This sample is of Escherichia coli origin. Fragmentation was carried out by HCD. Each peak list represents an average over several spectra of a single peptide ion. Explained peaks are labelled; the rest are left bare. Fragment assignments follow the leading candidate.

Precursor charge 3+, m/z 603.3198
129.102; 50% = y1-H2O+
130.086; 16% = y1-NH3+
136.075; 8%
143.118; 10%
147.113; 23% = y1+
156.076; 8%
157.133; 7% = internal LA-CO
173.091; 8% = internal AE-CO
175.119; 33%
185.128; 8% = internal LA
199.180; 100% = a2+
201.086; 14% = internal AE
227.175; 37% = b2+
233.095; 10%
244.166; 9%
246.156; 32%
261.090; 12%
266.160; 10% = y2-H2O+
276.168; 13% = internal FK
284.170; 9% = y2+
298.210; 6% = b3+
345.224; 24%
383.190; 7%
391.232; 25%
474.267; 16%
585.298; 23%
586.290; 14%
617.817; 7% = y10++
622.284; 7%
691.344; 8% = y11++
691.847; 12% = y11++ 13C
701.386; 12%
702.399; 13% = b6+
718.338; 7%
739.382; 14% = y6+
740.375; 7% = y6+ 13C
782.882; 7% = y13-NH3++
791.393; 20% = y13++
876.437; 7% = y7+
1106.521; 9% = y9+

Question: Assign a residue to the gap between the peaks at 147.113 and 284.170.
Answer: The gap amounts to 137.057; the matching residue is histidine (H) at residue mass 137.059.

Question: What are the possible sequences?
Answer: LLAEFKTEHAQQQHK (prob. 99%)

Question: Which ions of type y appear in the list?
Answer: y1, y2, y6, y7, y9, y10, y11 and y13.